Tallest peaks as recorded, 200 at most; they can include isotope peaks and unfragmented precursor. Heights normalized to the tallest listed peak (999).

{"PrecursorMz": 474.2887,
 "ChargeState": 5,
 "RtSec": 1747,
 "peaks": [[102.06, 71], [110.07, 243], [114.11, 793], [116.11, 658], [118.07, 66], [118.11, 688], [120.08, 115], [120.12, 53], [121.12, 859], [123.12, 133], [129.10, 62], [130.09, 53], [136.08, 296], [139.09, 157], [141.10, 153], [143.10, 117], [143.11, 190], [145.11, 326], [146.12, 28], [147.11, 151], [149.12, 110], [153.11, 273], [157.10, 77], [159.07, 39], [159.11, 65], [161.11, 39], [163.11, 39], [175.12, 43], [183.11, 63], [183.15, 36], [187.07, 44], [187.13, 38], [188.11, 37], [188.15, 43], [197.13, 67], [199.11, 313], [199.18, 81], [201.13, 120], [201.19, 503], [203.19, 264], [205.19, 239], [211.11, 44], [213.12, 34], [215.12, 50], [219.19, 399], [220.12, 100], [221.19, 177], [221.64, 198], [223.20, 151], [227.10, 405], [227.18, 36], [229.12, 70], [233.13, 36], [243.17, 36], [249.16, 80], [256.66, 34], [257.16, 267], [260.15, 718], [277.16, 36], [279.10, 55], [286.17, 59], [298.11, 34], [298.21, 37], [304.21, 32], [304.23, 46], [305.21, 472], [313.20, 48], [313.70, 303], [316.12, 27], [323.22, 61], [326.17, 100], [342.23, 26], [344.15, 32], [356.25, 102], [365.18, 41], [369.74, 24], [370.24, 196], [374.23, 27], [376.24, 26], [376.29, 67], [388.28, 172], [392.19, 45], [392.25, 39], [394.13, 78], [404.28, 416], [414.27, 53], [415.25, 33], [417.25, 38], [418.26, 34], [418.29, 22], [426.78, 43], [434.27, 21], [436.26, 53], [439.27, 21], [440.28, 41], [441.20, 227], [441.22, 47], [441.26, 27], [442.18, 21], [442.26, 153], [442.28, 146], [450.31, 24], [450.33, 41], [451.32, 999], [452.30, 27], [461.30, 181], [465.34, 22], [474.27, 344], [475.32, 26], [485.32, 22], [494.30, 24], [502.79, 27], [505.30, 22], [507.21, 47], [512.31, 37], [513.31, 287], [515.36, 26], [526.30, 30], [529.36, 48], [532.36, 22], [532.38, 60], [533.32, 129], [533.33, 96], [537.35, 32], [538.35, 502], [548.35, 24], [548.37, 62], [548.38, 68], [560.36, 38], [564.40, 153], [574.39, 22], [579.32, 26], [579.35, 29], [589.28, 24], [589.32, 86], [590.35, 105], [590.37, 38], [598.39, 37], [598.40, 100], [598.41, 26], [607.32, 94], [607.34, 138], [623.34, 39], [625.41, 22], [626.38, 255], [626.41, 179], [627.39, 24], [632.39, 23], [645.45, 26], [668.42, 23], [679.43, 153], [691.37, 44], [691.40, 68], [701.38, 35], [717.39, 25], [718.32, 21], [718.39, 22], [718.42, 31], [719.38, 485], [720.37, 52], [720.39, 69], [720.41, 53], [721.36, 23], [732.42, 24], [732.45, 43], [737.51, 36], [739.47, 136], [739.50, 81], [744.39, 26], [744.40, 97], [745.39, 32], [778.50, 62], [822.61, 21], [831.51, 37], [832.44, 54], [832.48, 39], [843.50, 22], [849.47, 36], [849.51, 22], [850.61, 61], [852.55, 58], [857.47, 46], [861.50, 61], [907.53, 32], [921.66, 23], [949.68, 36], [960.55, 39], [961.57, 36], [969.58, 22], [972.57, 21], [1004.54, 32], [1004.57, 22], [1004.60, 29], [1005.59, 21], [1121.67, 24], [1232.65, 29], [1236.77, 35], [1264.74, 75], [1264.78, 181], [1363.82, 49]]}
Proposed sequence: [iTRAQ8plex]-VEGEIK[iTRAQ8plex]VPEVDIK[iTRAQ8plex] 99%
Modifications: an iTRAQ 8-plex tag on the N-terminus, an iTRAQ 8-plex tag on K6 and an iTRAQ 8-plex tag on K13
Molecular formula: C86[13C]21H183N24[15N]3O31
Monoisotopic mass: 2366.4189 Da
Intensity explained: 26%
Measured neutral mass: 2366.407 Da
Residues whose order the peaks leave open: none
Peak labels:
451.32: y1
114.11: reporter ion
118.11: reporter ion
116.11: reporter ion
719.38: b4
305.21: cleaved tag
404.28: b1
1264.78: b6
564.40: y2
679.43: y3
533.32: b2
590.35: b3
720.39: b4 M+1
376.29: a1
778.50: y4
120.12: reporter ion
1363.82: b7
832.48: b5
701.38: b4-H2O
1236.77: a6
907.53: y5
1004.60: y6
502.79: y6^2

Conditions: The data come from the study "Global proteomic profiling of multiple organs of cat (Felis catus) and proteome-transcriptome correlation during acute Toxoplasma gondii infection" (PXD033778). Sample source (organism): Felis catus. Sample details: time: 7 days post-infection. Digestion protease: trypsin. The instrument used was TripleTOF 5600.